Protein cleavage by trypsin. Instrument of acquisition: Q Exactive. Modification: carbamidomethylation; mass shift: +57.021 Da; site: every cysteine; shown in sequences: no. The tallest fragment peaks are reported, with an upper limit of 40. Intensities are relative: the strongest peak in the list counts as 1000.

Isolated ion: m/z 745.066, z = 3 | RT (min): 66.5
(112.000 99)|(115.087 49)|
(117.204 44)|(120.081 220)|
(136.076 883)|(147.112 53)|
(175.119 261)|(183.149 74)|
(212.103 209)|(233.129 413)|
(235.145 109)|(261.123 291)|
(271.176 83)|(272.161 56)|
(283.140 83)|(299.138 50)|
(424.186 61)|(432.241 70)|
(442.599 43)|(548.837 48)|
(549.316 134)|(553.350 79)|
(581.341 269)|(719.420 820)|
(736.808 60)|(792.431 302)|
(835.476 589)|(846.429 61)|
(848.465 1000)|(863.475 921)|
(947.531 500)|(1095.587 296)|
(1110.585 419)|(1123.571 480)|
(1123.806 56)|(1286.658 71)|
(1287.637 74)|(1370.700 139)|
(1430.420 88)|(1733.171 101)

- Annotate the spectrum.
    175.119 y1 +R
  549.316 y4 +FNL
  719.420 y6 +GI
  848.465 y7 +E
  947.531 y8 +V
  1110.585 y9 +Y
  1370.700 y11 +PY
  581.341 b5
  792.431 b7 +PN
  863.475 b8 +A
  432.241 b8^2
  1286.658 b11 +PYY
  271.176 y2-NH3
  553.350 a5
  835.476 a8
  212.103 int. PN
  233.129 int. PY-CO
  261.123 int. PY
  283.140 int. PNA
  424.186 int. PYY
  120.081 imm(F)
  136.076 imm(Y)

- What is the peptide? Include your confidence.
  * DVRPIPNAPYYVEGIFNLR [99%]

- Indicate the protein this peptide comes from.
  Chemotaxis protein CheW (cheW, A0A0B7GQA5, Treponema phagedenis), residues 35 to 53 (shared; other genes: 1).

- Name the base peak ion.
  m/z 848.465 is y7: the last 7 residues (EGIFNLR), charge 1+.

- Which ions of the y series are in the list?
  y1, y4, y6, y7, y8, y9 and y11.

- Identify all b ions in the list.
  b5, b7, b8 and b11.